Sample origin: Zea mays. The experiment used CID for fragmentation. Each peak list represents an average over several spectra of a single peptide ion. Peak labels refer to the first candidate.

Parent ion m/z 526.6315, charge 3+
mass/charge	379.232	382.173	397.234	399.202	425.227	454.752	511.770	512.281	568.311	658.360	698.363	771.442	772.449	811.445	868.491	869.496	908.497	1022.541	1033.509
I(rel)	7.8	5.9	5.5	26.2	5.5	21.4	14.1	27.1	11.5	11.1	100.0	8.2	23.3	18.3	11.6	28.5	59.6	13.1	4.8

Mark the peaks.
399.202 is y3 +HSR; 512.281 is y4 +I; 698.363 is y5 +W; 811.445 is y6 +I; 908.497 is y7 +P; 454.752 is y7^2; 1022.541 is y8 +N; 511.770 is y8^2; 568.311 is y9^2 +L; 382.173 is y3-NH3; 425.227 is b4-H2O

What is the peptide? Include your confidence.
EISLLNPIWIHSR (99%)

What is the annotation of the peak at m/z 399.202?
m/z 399.202 is assigned as y3, that is, the last 3 residues (HSR), charge 1+.